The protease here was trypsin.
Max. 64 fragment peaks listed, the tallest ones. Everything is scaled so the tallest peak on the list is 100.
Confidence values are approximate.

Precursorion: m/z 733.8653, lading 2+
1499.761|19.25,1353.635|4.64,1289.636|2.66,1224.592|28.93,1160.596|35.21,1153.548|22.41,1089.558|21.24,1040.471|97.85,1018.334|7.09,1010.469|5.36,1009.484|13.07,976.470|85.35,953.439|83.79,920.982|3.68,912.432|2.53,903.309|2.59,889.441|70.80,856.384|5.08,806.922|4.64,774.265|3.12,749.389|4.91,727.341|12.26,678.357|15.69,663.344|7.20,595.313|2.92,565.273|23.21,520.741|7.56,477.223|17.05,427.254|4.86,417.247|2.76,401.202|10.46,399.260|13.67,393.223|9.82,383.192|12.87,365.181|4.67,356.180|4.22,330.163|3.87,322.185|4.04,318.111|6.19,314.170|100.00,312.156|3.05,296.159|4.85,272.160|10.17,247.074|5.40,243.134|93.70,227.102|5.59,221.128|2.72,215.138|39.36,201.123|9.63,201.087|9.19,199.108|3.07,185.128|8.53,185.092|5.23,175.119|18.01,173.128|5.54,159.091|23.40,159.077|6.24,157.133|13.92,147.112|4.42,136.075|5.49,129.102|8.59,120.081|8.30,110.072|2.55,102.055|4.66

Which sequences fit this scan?
- IEAISPEYM[+15.9949]LER	almost certain, 99%

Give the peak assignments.
- b3, 314.17
- y8, 1040.47
- b2, 243.13
- y8-CH4SO, 976.47
- y7, 953.44
- y7-CH4SO, 889.44
- a2, 215.14
- y10-CH4SO, 1160.60
- y10, 1224.59
- y9, 1153.55
- y9-CH4SO, 1089.56
- y1, 175.12
- y7++, 477.22
- int. AI-CO, 157.13
- a4, 399.26
- y5, 727.34
- int. EAIS, 401.20
- int. AIS, 272.16
- int. IS, 201.12
- int. EA, 201.09
- int. AI, 185.13
- y8++, 520.74
- y5-CH4SO, 663.34
- int. PE, 227.10
- int. IS-CO, 173.13
- immonium Y, 136.08
- int. SP, 185.09
- y6, 856.38
- b4, 427.25
- b3-H2O, 296.16
- immonium E, 102.06
- y11, 1353.64
- int. PE-CO, 199.11
- y3, 417.25
- y11-CH4SO, 1289.64

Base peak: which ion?
The annotation at m/z 314.170 is b3, which stands for the first 3 residues (IEA), charge 1+.

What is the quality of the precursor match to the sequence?
Calculation gives m/z 733.8634, hence an error of +2.6 ppm.

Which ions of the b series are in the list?
b2, b3 and b4.

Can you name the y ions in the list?
y1, y3, y5, y6, y7, y8, y9, y10 and y11.